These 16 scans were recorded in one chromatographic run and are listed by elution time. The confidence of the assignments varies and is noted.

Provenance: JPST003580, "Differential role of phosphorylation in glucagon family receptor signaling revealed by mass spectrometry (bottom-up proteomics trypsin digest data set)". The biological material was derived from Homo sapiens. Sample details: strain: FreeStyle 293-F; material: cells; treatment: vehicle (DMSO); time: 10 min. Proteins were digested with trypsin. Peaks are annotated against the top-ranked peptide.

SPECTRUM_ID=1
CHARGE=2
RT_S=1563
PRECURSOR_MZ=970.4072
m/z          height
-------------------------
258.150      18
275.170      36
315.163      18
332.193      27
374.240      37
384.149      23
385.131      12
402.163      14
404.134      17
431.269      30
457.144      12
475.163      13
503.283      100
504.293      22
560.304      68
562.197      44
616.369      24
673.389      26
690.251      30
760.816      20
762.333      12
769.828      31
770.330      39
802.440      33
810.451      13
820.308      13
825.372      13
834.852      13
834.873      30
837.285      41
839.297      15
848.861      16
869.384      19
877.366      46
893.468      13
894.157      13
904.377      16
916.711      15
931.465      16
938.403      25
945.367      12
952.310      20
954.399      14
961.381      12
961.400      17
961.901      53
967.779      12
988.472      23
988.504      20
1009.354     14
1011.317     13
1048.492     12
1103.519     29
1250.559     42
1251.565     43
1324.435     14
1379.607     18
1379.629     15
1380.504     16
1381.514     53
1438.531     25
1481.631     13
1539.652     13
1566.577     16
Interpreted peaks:
| m/z | ion |
|---|---|
| 275.170 | y2 |
| 374.240 | y3 |
| 560.304 | y4 |
| 673.389 | y5 |
| 802.440 | y6 |
| 931.465 | y7 |
| 988.504 | y8 |
| 1103.519 | y9 |
| 1250.559 | y10 |
| 769.828 | y12^2+ |
| 877.366 | y14^2+ |
| 402.163 | b4 |
| 562.197 | b5 |
| 690.251 | b6 |
| 837.285 | b7 |
| 952.310 | b8 |
| 1380.504 | b12 |
| 1566.577 | b13 |
| 258.150 | y2-NH3 |
| 760.816 | y12-H2O^2+ |
| 904.377 | y15-NH3^2+ |
| 384.149 | b4-H2O |
| 385.131 | b4-NH3 |
| 938.403 | p-CH4SO^2+ |
| 961.400 | p-H2O^2+ |
| 961.901 | p-NH3^2+ |
| 770.330 | y12^2+ isotope |
| 1251.565 | y10 isotope |
Candidates: {"DASQC[+57.0215]QM[+15.9949]DGEEIE[+57.0215]VQK": "long shot", "DASQC[+57.0215]QM[+15.9949]DGEE[+57.0215]IEVQK": "long shot"}
The site of the modification is ambiguous.

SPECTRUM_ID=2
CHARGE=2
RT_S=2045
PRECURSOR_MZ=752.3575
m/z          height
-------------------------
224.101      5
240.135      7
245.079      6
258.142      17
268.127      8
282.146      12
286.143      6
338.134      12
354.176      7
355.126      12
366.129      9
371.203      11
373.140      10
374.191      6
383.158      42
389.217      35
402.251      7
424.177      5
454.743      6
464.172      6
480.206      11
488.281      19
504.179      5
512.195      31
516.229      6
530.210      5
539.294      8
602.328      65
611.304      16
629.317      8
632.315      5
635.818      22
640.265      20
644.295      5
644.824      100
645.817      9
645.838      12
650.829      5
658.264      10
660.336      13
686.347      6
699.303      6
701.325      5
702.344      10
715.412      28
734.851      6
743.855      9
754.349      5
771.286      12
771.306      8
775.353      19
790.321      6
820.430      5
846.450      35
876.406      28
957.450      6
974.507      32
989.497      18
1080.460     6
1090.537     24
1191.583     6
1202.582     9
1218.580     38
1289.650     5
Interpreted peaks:
| m/z | ion |
|---|---|
| 389.217 | y3 |
| 488.281 | y4 |
| 602.328 | y5 |
| 715.412 | y6 |
| 846.450 | y7 |
| 974.507 | y8 |
| 1218.580 | y10 |
| 286.143 | b2 |
| 530.210 | b4 |
| 658.264 | b5 |
| 371.203 | y3-H2O |
| 268.127 | b2-H2O |
| 383.158 | b3-H2O |
| 512.195 | b4-H2O |
| 640.265 | b5-H2O |
| 771.306 | b6-H2O |
| 258.142 | a2 |
| 743.855 | p-NH3^2+ |
| 245.079 | internal DE |
| 504.179 | internal DEQM |
Candidates: {"[+57.0215]-EVDEQMLNVQNK": "long shot", "E[+57.0215]VDEQMLNVQNK": "long shot"}
The site of the modification is ambiguous.

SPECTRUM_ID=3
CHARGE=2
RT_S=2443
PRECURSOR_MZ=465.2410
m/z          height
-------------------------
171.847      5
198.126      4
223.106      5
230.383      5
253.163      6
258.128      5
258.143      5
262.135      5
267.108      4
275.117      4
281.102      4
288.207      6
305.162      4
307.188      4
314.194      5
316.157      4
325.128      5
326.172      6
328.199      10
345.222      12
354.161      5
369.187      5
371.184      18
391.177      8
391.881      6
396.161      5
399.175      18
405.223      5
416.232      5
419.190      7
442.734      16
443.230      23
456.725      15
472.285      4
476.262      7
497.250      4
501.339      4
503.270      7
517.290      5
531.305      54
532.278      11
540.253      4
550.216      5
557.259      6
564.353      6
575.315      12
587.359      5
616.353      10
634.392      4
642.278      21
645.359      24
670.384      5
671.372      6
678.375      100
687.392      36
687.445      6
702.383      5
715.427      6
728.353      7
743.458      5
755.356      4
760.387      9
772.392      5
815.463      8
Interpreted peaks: no assignments
Candidates: unidentified

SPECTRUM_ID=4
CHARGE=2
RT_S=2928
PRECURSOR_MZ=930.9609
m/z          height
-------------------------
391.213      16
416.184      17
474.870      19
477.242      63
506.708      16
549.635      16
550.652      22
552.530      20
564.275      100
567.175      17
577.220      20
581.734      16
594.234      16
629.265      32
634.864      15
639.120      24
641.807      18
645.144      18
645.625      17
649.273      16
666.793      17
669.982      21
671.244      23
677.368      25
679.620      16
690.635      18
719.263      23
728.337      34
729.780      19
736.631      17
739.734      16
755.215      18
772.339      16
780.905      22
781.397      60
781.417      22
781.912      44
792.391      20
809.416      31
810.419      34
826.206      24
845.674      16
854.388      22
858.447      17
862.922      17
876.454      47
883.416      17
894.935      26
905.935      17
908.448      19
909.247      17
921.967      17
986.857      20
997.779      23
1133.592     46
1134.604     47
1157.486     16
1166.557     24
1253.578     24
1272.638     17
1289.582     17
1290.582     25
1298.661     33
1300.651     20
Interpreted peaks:
| m/z | ion |
|---|---|
| 477.242 | y4 |
| 564.275 | y5 |
| 876.454 | y8 |
| 1133.592 | y11 |
| 780.905 | y16^2+ |
| 809.416 | y17^2+ |
| 629.265 | b6 |
| 728.337 | b7 |
| 858.447 | y8-H2O |
| 854.388 | b9-H2O |
| 1166.557 | b12-H2O |
| 921.967 | p-H2O^2+ |
| 1134.604 | y11 isotope |
Candidates: {"[+57.0215]-WGPGSSVGSLQALSSSQR": "toss-up"}

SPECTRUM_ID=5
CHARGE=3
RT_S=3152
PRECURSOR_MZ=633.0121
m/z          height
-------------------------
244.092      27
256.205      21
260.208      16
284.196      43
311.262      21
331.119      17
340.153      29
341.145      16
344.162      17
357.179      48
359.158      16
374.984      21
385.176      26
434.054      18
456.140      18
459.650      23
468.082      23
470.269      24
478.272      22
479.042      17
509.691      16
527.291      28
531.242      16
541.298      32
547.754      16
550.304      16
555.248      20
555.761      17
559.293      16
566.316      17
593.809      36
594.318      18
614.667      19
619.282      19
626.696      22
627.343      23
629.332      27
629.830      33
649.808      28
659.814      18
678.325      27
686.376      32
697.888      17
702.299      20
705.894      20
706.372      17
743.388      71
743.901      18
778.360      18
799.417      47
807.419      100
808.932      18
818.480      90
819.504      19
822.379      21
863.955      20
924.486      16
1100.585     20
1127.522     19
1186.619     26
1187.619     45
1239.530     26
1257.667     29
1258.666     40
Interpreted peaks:
| m/z | ion |
|---|---|
| 818.480 | y7 |
| 478.272 | y8^2+ |
| 550.304 | y10^2+ |
| 1186.619 | y11 |
| 593.809 | y11^2+ |
| 1257.667 | y12 |
| 629.332 | y12^2+ |
| 743.388 | y14^2+ |
| 807.419 | y15^2+ |
| 863.955 | y16^2+ |
| 284.196 | b2 |
| 527.291 | b4 |
| 541.298 | y10-H2O^2+ |
| 924.486 | b9-H2O |
| 256.205 | a2 |
| 627.343 | p-NH3^3+ |
| 357.179 | internal LQD |
| 629.830 | y12^2+ isotope |
| 1258.666 | y12 isotope |
Candidates: {"[+57.0215]-ILQDIASGSHPFSQVLK": "likely"}

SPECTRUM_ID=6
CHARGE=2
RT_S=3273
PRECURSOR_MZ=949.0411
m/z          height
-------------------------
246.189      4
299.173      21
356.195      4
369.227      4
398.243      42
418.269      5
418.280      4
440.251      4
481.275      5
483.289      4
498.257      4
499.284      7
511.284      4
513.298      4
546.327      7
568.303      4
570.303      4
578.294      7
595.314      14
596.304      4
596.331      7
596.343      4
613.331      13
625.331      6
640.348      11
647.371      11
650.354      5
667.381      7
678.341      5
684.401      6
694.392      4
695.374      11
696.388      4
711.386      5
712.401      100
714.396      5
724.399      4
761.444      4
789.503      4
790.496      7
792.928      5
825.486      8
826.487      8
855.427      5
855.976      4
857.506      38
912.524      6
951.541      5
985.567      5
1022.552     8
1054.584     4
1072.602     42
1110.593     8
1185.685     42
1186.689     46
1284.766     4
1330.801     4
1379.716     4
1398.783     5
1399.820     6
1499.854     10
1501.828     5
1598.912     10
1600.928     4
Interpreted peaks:
| m/z | ion |
|---|---|
| 418.269 | y4 |
| 546.327 | y5 |
| 647.371 | y6 |
| 857.506 | y8 |
| 985.567 | y9 |
| 1072.602 | y10 |
| 1185.685 | y11 |
| 1284.766 | y12 |
| 1398.783 | y13 |
| 1499.854 | y14 |
| 1598.912 | y15 |
| 299.173 | b2 |
| 398.243 | b3 |
| 499.284 | b4 |
| 613.331 | b5 |
| 712.401 | b6 |
| 825.486 | b7 |
| 912.524 | b8 |
| 1054.584 | y10-H2O |
| 481.275 | b4-H2O |
| 595.314 | b5-H2O |
| 596.304 | b5-NH3 |
| 694.392 | b6-H2O |
| 695.374 | b6-NH3 |
| 1022.552 | b9-H2O |
| 684.401 | a6 |
| 440.251 | internal QPLT |
| 826.487 | b7 isotope |
| 1186.689 | y11 isotope |
Candidates: {"[+57.0215]-LQVTNVLSQPLTQATVK": "likely"}

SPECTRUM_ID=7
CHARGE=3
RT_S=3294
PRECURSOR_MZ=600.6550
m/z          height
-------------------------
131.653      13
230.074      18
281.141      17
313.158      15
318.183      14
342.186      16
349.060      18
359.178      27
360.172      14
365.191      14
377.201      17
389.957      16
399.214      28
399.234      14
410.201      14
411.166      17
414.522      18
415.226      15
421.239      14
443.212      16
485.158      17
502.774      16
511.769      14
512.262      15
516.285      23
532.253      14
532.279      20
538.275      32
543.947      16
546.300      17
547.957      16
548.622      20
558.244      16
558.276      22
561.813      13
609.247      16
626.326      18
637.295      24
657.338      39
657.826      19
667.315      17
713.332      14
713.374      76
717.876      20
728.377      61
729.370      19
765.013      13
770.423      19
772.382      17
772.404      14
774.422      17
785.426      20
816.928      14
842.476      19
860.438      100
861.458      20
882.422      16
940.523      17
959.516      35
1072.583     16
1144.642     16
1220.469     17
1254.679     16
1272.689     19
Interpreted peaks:
| m/z | ion |
|---|---|
| 399.214 | y3 |
| 626.326 | y5 |
| 713.374 | y6 |
| 860.438 | y7 |
| 959.516 | y8 |
| 1072.583 | y9 |
| 415.226 | b3 |
| 657.338 | b5 |
| 728.377 | b6 |
| 940.523 | b8 |
| 1254.679 | y11-NH3 |
| 365.191 | internal NLH |
Candidates: {"[+57.0215]-IPFNQALVFSNLHSR": "likely"}

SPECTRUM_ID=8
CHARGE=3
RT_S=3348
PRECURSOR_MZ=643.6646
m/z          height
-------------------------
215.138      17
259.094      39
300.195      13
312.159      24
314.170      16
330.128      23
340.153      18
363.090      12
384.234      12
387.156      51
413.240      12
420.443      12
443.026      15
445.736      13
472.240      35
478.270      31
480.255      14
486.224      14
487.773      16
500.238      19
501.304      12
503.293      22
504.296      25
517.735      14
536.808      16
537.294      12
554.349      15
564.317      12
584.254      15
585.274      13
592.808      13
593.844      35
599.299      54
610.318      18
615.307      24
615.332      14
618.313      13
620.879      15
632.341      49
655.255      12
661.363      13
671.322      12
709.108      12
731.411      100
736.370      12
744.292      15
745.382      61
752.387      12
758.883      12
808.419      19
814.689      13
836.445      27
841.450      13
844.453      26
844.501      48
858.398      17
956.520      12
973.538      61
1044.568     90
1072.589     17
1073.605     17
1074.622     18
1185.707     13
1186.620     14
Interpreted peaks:
| m/z | ion |
|---|---|
| 503.293 | y4 |
| 632.341 | y5 |
| 731.411 | y6 |
| 844.501 | y7 |
| 973.538 | y8 |
| 1072.589 | y9 |
| 536.808 | y9^2+ |
| 1185.707 | y10 |
| 259.094 | b2 |
| 744.292 | b7 |
| 615.307 | y5-NH3 |
| 956.520 | y8-NH3 |
| 478.270 | y8-H2O^2+ |
| 340.153 | b3-H2O |
| 655.255 | b6-H2O |
| 387.156 | internal GEEA |
| 413.240 | internal EAIV |
Candidates: {"EEVGEEAIVELVENGK[+57.0215]K": "toss-up", "EEVGEEAIVELVE[+57.0215]NGKK": "long shot", "EEVGEEAIVELVENGKK[+57.0215]": "long shot"}
The site of the modification is ambiguous.

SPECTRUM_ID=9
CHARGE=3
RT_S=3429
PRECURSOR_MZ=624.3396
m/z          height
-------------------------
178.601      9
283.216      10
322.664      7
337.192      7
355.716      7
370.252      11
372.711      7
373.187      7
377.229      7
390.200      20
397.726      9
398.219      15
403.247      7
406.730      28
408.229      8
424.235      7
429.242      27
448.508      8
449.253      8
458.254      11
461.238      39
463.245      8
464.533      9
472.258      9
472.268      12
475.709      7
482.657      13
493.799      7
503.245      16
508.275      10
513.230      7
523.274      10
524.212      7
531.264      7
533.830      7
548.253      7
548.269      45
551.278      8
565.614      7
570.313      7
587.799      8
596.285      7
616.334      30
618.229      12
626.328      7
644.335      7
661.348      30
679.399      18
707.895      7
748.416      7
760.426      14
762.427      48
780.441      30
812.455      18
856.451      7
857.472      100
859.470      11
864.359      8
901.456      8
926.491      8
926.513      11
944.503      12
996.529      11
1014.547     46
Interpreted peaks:
| m/z | ion |
|---|---|
| 661.348 | y5 |
| 760.426 | y6 |
| 857.472 | y7 |
| 429.242 | y7^2+ |
| 944.503 | y8 |
| 812.455 | y14^2+ |
| 472.258 | b4 |
| 644.335 | y5-NH3 |
| 322.664 | y5-NH3^2+ |
| 926.513 | y8-H2O |
Candidates: {"MNLLPNIESPVTRQEK via the M+2 peak": "very likely"}
Calculated mass: 1867.9826 Da; Protein: 26S proteasome regulatory subunit 6A (PSMC3, P17980)

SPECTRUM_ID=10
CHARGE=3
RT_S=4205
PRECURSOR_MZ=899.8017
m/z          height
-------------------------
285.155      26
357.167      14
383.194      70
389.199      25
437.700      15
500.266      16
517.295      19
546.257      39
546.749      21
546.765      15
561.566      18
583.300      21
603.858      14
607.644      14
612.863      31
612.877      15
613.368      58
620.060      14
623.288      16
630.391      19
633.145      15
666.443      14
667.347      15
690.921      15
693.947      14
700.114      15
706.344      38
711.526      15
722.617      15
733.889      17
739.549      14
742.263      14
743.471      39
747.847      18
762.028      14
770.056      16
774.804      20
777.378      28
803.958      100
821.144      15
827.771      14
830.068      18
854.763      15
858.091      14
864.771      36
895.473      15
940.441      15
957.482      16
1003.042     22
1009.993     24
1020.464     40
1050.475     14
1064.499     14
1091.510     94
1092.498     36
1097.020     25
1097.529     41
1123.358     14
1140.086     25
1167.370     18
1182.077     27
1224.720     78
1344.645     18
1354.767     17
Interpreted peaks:
| m/z | ion |
|---|---|
| 517.295 | y4 |
| 630.391 | y5 |
| 743.471 | y6 |
| 1224.720 | y11 |
| 612.863 | y11^2+ |
| 803.958 | y15^2+ |
| 1140.086 | y22^2+ |
| 706.344 | b6 |
| 777.378 | b7 |
| 1020.464 | b9 |
| 1091.510 | b10 |
| 1344.645 | b13 |
| 500.266 | y4-NH3 |
| 603.858 | y11-H2O^2+ |
| 383.194 | internal PGVE |
Candidates: {"[+57.0215]-ITFTGEADQAPGVEPGDIVLLLQEK": "long shot"}

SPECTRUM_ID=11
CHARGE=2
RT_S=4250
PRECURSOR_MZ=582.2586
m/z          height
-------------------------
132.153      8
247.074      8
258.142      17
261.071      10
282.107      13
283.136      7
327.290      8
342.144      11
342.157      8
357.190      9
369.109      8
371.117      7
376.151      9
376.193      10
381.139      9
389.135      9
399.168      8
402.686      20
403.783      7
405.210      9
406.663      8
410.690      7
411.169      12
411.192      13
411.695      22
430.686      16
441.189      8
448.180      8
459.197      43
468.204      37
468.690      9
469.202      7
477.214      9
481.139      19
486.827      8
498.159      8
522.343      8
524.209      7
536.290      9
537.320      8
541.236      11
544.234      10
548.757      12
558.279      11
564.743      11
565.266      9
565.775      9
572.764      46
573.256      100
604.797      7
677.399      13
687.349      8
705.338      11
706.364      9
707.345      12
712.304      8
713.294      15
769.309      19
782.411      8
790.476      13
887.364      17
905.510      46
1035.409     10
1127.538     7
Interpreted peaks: no assignments
Candidates: unassigned

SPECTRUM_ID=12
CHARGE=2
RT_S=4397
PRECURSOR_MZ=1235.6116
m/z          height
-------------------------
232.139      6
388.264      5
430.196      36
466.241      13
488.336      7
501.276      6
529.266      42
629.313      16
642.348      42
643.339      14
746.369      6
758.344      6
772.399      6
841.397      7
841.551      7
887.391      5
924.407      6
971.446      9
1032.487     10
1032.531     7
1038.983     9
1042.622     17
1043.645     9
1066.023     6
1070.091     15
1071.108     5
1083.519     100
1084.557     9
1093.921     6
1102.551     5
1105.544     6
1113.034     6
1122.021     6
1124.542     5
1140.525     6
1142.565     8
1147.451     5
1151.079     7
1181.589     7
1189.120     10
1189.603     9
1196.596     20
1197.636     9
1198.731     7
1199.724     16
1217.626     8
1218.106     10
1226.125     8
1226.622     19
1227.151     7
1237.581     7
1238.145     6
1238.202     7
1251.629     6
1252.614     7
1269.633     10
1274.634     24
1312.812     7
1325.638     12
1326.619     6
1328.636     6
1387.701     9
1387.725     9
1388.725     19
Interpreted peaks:
| m/z | ion |
|---|---|
| 232.139 | y2 |
| 466.241 | y4 |
| 629.313 | y5 |
| 758.344 | y6 |
| 887.391 | y7 |
| 1083.519 | y9 |
| 1196.596 | y10 |
| 1325.638 | y11 |
| 841.397 | y14^2+ |
| 430.196 | b4 |
| 529.266 | b5 |
| 642.348 | b6 |
| 1032.487 | b9 |
| 1274.634 | b11 |
| 1387.701 | b12 |
| 1226.622 | p-H2O^2+ |
Candidates: {"[+57.0215]-SGVEVLFNELEIPVEEYSFGR": "likely"}

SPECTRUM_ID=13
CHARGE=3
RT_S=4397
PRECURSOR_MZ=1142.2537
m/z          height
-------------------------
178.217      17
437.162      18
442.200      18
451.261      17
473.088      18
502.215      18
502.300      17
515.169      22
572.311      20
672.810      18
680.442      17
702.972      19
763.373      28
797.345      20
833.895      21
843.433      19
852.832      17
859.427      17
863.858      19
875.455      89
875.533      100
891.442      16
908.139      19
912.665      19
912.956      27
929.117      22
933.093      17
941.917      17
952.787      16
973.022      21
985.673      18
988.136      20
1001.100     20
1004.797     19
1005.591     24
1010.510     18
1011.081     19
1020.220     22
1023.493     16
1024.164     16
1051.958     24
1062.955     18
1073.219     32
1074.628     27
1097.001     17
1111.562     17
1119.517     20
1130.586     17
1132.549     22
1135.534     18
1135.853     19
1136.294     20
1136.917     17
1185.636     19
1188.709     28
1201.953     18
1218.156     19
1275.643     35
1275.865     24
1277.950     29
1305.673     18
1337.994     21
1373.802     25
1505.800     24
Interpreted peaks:
| m/z | ion |
|---|---|
| 451.261 | y3 |
| 875.533 | y7 |
| 502.300 | y8^2+ |
| 1074.628 | y9 |
| 502.215 | b5 |
| 875.455 | b8 |
Candidates: {"EEGVSFLINTFEGGGC[+57.0215]GQPSGILAQPTLLYLR via the M+1 peak": "long shot"}

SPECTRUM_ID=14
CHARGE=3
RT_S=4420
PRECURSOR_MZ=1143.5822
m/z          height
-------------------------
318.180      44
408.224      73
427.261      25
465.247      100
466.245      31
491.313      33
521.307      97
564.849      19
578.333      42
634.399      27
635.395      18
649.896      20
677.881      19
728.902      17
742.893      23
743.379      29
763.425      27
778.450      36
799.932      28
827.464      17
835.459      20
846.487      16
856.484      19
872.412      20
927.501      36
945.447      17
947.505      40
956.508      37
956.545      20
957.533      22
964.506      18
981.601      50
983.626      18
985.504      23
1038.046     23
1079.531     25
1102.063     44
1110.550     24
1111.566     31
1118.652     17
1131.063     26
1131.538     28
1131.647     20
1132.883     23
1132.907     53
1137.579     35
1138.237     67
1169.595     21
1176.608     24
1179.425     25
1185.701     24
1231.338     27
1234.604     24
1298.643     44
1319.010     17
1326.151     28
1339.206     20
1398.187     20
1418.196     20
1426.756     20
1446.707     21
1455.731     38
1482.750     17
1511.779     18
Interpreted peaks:
| m/z | ion |
|---|---|
| 408.224 | y3 |
| 521.307 | y4 |
| 634.399 | y5 |
| 778.450 | y7 |
| 964.506 | y8 |
| 1079.531 | y9 |
| 945.447 | y16^2+ |
| 743.379 | b7 |
| 1426.756 | b14 |
| 927.501 | b18^2+ |
| 1102.063 | b21^2+ |
| 1326.151 | b24^2+ |
| 1398.187 | b26^2+ |
| 947.505 | b19-NH3^2+ |
| 1137.579 | p-H2O^3+ |
Candidates: {"KPPTFGDASVIALELLNSGYEFDE[+57.0215]GSIIFNK": "long shot"}

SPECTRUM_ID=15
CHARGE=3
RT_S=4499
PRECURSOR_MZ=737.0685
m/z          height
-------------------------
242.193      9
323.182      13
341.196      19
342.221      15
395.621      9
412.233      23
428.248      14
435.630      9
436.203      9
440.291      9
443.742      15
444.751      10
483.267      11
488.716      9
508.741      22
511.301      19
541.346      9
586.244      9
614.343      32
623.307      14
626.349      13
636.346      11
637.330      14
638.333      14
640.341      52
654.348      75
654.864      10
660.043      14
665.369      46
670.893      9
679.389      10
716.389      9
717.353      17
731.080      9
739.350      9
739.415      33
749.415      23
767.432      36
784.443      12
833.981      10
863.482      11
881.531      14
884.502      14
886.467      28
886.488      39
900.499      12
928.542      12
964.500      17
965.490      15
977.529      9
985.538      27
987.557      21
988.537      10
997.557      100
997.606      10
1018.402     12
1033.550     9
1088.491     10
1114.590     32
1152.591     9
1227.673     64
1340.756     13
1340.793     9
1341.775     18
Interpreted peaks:
| m/z | ion |
|---|---|
| 341.196 | y2 |
| 412.233 | y3 |
| 511.301 | y4 |
| 640.341 | y5 |
| 739.415 | y6 |
| 886.488 | y7 |
| 443.742 | y7^2+ |
| 985.538 | y8 |
| 1114.590 | y9 |
| 1227.673 | y10 |
| 614.343 | y10^2+ |
| 1340.756 | y11 |
| 670.893 | y11^2+ |
| 784.443 | y13^2+ |
| 833.981 | y14^2+ |
| 884.502 | y15^2+ |
| 997.557 | y17^2+ |
| 665.369 | y17^3+ |
| 323.182 | y2-H2O |
| 623.307 | y5-NH3 |
| 988.537 | y17-H2O^2+ |
| 964.500 | b9-H2O |
| 965.490 | b9-NH3 |
| 428.248 | internal TVNL |
| 440.291 | internal VNLI |
| 654.348 | internal PETVNL |
Candidates: {"NTPETVNLIIEVFVEVAH[+57.0215]K": "likely"}

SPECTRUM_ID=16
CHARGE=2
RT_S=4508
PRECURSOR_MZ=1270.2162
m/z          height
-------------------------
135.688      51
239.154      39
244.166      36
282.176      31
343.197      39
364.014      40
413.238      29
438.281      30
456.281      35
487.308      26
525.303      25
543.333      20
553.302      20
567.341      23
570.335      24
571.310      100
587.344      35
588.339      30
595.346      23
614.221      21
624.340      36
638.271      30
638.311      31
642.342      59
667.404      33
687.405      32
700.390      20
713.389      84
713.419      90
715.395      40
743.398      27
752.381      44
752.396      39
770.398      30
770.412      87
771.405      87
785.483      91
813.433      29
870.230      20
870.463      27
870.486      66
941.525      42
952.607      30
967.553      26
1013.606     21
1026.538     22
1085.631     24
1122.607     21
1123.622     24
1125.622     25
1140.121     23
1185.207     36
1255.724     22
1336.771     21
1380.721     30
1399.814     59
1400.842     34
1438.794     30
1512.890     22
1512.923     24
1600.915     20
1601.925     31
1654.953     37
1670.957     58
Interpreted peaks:
| m/z | ion |
|---|---|
| 244.166 | y2 |
| 587.344 | y5 |
| 785.483 | y7 |
| 1013.606 | y9 |
| 1399.814 | y13 |
| 1512.890 | y14 |
| 1670.957 | y16 |
| 343.197 | b3 |
| 456.281 | b4 |
| 571.310 | b5 |
| 642.342 | b6 |
| 713.389 | b7 |
| 770.398 | b8 |
| 553.302 | b5-H2O |
| 624.340 | b6-H2O |
| 752.396 | b8-H2O |
| 1122.607 | b12-H2O |
| 1336.771 | b14-H2O |
| 413.238 | internal ALLD |
Candidates: {"[+57.0215]-TALLDAAGVASLLTTAEVVVTEIPK": "likely"}